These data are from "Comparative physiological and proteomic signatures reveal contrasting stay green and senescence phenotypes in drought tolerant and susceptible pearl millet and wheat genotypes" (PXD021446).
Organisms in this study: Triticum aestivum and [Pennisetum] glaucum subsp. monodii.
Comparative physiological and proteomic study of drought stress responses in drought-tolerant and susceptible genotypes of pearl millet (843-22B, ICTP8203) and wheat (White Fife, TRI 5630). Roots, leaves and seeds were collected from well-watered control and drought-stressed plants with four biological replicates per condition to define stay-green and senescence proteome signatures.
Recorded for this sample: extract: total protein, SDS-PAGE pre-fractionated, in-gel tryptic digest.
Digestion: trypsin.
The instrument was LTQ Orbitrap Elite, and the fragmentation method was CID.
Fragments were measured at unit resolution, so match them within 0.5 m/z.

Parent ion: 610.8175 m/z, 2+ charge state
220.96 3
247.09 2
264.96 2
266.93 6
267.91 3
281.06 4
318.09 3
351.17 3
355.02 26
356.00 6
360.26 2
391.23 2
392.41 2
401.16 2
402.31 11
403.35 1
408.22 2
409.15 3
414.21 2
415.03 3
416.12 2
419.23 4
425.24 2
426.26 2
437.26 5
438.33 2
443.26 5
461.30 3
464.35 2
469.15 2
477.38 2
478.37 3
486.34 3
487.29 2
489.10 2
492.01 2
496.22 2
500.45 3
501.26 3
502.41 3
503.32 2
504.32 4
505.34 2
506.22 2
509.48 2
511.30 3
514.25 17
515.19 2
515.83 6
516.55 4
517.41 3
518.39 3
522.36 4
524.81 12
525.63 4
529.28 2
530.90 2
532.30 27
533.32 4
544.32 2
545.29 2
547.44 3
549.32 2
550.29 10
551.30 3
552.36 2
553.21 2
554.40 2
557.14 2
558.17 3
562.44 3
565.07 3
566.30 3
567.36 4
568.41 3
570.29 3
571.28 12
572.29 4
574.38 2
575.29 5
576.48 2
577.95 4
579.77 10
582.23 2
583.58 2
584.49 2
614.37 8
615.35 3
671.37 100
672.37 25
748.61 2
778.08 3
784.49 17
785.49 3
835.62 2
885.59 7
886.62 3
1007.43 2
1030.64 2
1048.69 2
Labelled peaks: 402.31 (y4+) | 403.35 (y4+ iso1) | 419.23 (b4-H2O+) | 437.26 (b4+) | 438.33 (b4+ iso1) | 522.36 (a5+) | 524.81 (y10++) | 532.30 (b5-H2O+) | 550.29 (b5+) | 551.30 (b5+ iso1) | 614.37 (y6+) | 615.35 (y6+ iso1) | 671.37 (y7+) | 672.37 (y7+ iso1) | 784.49 (y8+) | 785.49 (y8+ iso1) | 885.59 (y9+) | 886.62 (y9+ iso1)
Proposed sequence: ATYTLGPDGAVR
Chance of being right: 0.99
Mods: none | Share of listed intensity explained: 47% | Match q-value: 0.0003 | Observed mass: 1219.620 Da | Order taken from the database: A1-T2, P7-D8, G9-R12